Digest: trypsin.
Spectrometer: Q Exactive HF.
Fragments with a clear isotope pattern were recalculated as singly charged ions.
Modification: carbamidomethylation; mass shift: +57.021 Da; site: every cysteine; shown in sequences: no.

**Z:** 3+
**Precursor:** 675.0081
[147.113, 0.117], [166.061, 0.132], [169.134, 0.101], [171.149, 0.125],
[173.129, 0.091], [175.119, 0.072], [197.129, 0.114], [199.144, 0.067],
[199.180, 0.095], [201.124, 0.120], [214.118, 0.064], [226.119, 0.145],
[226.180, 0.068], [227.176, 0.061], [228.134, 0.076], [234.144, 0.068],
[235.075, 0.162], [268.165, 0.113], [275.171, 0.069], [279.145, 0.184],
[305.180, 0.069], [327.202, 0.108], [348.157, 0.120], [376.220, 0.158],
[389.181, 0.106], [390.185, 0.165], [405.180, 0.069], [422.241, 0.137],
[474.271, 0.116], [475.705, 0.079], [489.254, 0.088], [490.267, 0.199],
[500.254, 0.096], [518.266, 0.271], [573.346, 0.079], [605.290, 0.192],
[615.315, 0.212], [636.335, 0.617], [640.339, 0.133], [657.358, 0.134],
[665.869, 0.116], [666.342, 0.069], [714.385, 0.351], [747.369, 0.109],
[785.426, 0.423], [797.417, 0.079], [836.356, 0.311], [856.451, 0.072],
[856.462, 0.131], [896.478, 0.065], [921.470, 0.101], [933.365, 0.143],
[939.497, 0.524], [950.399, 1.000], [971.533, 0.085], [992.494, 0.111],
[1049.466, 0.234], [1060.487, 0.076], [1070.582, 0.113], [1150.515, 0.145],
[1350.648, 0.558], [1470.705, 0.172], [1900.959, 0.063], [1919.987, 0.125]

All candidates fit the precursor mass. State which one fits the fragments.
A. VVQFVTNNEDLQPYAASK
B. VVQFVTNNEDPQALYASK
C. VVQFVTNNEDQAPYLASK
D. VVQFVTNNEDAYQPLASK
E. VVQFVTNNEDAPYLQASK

A, VVQFVTNNEDLQPYAASK. Matched ions (b and y): 10 for A, 8 for B, 8 for C, 8 for D and 8 for E.

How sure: 99%
Annotation:
| m/z | ion |
|---|---|
| 147.113 | y(1) |
| 171.149 | a(2) |
| 199.144 | b(2) |
| 234.144 | y(2) |
| 305.180 | y(3) |
| 327.202 | b(3) |
| 376.220 | y(4) |
| 474.271 | b(4) |
| 573.346 | b(5) |
| 636.335 | y(6) |
| 657.358 | b(6)-NH3 |
| 747.369 | y(7)-NH3 |
| 992.494 | y(9) |